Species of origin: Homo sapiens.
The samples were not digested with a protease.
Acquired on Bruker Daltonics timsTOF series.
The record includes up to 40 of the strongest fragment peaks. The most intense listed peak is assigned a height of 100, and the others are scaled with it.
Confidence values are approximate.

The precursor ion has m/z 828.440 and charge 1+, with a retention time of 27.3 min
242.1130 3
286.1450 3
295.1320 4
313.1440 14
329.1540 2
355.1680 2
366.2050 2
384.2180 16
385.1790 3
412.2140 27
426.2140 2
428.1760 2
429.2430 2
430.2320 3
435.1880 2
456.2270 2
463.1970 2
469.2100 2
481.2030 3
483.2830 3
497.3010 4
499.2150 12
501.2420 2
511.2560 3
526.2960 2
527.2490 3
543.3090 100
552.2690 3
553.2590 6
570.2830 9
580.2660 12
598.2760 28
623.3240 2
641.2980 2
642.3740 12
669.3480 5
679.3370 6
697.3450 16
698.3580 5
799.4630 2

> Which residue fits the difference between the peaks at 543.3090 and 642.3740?
A gap of 99.0650 fits valine (V), residue mass 99.0684.

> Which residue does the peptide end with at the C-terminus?
L/I = leucine or isoleucine.

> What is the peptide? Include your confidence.
GEVPGSAVL
Confidence: almost certain
Could also be: none found

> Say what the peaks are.
543.31 = y6 | 598.28 = b7 | 412.21 = PGSAV internal | 697.35 = b8 | 313.14 = PGSA internal | 580.27 = b7-H2O | 642.37 = y7 | 570.28 = a7 | 679.34 = b8-H2O | 669.35 = a8 | 698.36 = b8 isotope | 527.25 = b6 | 242.11 = PGS internal

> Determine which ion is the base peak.
The ion observed at m/z 543.3090 is y6. It represents the last 6 residues (PGSAVL), charge 1+.

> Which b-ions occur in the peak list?
b6, b7 and b8.